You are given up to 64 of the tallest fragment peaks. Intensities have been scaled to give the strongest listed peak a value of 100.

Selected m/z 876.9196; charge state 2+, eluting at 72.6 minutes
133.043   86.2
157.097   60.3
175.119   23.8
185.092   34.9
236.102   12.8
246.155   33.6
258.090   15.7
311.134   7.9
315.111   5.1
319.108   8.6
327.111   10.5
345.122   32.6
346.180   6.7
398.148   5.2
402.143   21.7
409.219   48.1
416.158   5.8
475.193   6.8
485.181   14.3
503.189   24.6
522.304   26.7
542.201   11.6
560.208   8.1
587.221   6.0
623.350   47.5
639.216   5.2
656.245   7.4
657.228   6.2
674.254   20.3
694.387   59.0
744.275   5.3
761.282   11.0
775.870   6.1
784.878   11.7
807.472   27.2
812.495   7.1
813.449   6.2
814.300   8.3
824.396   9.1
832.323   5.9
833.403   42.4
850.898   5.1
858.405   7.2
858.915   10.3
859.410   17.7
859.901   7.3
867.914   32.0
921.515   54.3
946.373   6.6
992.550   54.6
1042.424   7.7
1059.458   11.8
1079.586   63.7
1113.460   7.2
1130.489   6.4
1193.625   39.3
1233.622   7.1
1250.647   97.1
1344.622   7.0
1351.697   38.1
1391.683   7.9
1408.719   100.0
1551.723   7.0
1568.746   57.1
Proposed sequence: SPC(+57.02)GTGNSANLATLYAR, very high, 99%
Elemental formula: C72H117N23O26S
Calculated mass: 1751.8261 Da
Bond coverage: 16 of 16
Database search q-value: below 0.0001
Observed mass: 1751.825 Da
Order taken from the database: none
Annotation:
133.043   86.2 (immonium C(cam))
157.097   60.3 (a2)
175.119   23.8 (y1)
185.092   34.9 (b2)
236.102   12.8 (?)
246.155   33.6 (y2)
258.090   15.7 (internal PC(+57.02))
311.134   7.9 (?)
315.111   5.1 (internal PC(+57.02)G)
319.108   8.6 (internal C(+57.02)GT)
327.111   10.5 (b3-H2O)
345.122   32.6 (b3)
346.180   6.7 (?)
398.148   5.2 (?)
402.143   21.7 (b4)
409.219   48.1 (y3)
416.158   5.8 (internal PC(+57.02)GT)
475.193   6.8 (a5)
485.181   14.3 (b5-H2O)
503.189   24.6 (b5)
522.304   26.7 (y4)
542.201   11.6 (b6-H2O)
560.208   8.1 (b6)
587.221   6.0 (internal PC(+57.02)GTGN)
623.350   47.5 (y5)
639.216   5.2 (?)
656.245   7.4 (b7-H2O)
657.228   6.2 (b7-NH3)
674.254   20.3 (b7)
694.387   59.0 (y6)
744.275   5.3 (?)
761.282   11.0 (b8)
775.870   6.1 (y15-H2O^2)
784.878   11.7 (y15^2)
807.472   27.2 (y7)
812.495   7.1 (?)
813.449   6.2 (?)
814.300   8.3 (?)
824.396   9.1 (y16-H2O^2)
832.323   5.9 (b9)
833.403   42.4 (y16^2)
850.898   5.1 (?)
858.405   7.2 (?)
858.915   10.3 (?)
859.410   17.7 (?)
859.901   7.3 (?)
867.914   32.0 (parent-H2O^2)
921.515   54.3 (y8)
946.373   6.6 (b10)
992.550   54.6 (y9)
1042.424   7.7 (b11-NH3)
1059.458   11.8 (b11)
1079.586   63.7 (y10)
1113.460   7.2 (b12-NH3)
1130.489   6.4 (b12)
1193.625   39.3 (y11)
1233.622   7.1 (y12-NH3)
1250.647   97.1 (y12)
1344.622   7.0 (b14)
1351.697   38.1 (y13)
1391.683   7.9 (y14-NH3)
1408.719   100.0 (y14)
1551.723   7.0 (y15-NH3)
1568.746   57.1 (y15)

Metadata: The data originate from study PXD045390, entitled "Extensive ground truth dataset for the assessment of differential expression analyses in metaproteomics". Proteins were cut into peptides with trypsin. Instrument: Orbitrap Exploris 480; fragmentation: HCD.